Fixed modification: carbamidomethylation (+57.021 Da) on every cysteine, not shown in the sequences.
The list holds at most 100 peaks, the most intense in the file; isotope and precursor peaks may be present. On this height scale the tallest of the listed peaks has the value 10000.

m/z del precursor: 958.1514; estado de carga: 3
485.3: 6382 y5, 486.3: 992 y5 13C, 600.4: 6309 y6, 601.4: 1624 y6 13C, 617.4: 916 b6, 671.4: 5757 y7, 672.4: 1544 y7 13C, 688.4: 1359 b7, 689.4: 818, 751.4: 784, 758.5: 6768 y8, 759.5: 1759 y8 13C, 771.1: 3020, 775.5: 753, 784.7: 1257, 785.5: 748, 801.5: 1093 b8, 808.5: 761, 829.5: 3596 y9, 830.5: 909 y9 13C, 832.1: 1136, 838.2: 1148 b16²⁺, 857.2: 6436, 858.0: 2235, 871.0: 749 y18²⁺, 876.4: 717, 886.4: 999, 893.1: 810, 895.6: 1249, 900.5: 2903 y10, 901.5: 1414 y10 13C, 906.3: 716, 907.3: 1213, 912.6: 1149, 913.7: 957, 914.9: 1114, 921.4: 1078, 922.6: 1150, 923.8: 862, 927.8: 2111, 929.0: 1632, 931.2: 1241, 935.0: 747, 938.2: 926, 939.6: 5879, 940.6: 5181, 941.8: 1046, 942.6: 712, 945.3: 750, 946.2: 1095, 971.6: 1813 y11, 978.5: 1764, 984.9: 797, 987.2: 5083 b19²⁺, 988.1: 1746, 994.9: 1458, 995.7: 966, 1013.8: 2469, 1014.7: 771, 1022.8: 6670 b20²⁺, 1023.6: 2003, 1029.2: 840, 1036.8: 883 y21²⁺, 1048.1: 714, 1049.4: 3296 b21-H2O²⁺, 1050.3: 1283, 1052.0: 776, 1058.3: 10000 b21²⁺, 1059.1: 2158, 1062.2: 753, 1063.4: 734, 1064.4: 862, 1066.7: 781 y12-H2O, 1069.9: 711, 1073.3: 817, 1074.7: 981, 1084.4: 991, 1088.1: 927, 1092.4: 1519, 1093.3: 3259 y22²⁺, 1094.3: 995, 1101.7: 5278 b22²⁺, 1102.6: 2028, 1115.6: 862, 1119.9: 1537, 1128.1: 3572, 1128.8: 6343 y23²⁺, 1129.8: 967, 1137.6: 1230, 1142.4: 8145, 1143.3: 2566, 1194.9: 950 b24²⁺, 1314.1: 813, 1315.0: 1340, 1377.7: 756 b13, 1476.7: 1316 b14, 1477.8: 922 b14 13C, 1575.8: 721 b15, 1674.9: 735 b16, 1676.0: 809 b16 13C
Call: FTIPASAISDENMVVVNLAAASADPAAAR - confident
Cleavages seen: 15 of 28
Species: Chlamydomonas reinhardtii

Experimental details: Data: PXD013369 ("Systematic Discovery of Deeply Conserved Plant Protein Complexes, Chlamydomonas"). The sample is from Chlamydomonas reinhardtii. Conditions of this sample: run type: fraction series; strain: UTEX 2337 (cell wall-less); material: whole cells; extract: nuclear extract (CelLytic PN kit); method: size exclusion fractionation (BioSep-SEC-s4000), Orbitrap Fusion; fraction: 34. Protease for the digest: trypsin. Fragment masses are of low resolution, good to about 0.5 m/z.